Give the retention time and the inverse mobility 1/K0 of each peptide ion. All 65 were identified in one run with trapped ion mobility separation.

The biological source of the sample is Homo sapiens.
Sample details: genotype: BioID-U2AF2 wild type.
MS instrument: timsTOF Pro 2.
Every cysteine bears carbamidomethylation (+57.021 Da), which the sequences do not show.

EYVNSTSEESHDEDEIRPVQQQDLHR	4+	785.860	44.1	0.985
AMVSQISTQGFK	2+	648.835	55.2	0.971
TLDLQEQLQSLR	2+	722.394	61.5	1.022
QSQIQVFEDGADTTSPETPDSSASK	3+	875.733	61.0	1.099
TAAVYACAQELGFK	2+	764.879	67.0	1.043
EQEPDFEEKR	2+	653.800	29.9	0.960
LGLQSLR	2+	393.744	50.0	0.809
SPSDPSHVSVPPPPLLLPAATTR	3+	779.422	78.3	0.933
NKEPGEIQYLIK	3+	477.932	55.0	0.826
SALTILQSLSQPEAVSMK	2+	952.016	90.4	1.172
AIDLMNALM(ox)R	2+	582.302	73.0	0.911
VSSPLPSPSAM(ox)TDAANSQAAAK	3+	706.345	50.2	0.952
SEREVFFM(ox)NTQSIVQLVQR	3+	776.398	81.4	0.936
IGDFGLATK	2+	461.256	54.5	0.833
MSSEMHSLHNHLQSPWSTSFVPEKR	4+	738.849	57.2	1.031
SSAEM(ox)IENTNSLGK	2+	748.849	37.9	1.023
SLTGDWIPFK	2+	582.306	80.4	0.897
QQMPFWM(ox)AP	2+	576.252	80.5	0.901
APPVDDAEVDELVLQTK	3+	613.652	76.7	0.908
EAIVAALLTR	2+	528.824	75.1	0.869
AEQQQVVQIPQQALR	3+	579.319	60.4	0.885
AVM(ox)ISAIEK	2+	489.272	44.6	0.870
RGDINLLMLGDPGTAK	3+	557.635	70.3	0.893
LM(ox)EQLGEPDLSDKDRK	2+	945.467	40.8	1.165
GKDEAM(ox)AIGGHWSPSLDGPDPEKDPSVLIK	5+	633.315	67.8	0.906
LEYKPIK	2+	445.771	35.6	0.843
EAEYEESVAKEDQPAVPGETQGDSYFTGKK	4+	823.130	57.5	1.089
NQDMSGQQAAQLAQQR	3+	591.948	41.7	0.916
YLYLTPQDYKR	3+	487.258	54.4	0.845
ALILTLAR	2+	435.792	66.0	0.843
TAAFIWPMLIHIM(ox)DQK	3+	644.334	93.2	0.930
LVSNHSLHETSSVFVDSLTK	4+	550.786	59.6	0.898
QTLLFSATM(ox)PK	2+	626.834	59.0	0.991
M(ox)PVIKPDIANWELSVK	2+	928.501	74.6	1.150
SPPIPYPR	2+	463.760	48.8	0.842
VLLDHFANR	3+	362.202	47.3	0.755
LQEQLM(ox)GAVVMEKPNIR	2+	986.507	55.1	1.209
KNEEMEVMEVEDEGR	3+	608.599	51.6	0.858
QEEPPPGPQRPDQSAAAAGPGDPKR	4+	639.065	32.7	0.969
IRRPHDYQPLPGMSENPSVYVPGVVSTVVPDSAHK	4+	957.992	75.3	1.095
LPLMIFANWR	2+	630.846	95.2	0.964
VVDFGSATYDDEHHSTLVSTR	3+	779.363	54.4	1.019
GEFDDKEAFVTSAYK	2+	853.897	57.8	1.106
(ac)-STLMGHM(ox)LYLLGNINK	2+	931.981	87.2	1.141
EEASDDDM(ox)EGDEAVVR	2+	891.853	36.5	1.074
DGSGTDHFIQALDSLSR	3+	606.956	79.6	0.892
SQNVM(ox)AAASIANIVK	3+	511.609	63.5	0.859
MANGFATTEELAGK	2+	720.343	56.4	1.016
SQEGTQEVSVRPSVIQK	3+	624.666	42.3	0.927
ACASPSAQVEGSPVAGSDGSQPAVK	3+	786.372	48.0	1.058
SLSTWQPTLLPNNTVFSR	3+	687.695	87.5	0.884
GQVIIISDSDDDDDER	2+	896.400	56.6	1.115
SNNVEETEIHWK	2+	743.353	44.7	1.053
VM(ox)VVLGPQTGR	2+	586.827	48.7	0.920
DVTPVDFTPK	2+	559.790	60.1	0.901
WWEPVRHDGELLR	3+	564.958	60.2	0.871
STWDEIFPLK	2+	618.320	85.3	0.923
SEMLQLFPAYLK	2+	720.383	89.5	1.027
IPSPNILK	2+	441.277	54.7	0.809
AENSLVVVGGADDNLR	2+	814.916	60.8	1.073
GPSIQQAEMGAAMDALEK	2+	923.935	74.7	1.143
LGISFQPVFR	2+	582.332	79.9	0.907
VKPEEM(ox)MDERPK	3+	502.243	26.4	0.795
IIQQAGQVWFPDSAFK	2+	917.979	82.7	1.139
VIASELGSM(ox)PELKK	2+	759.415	47.0	1.081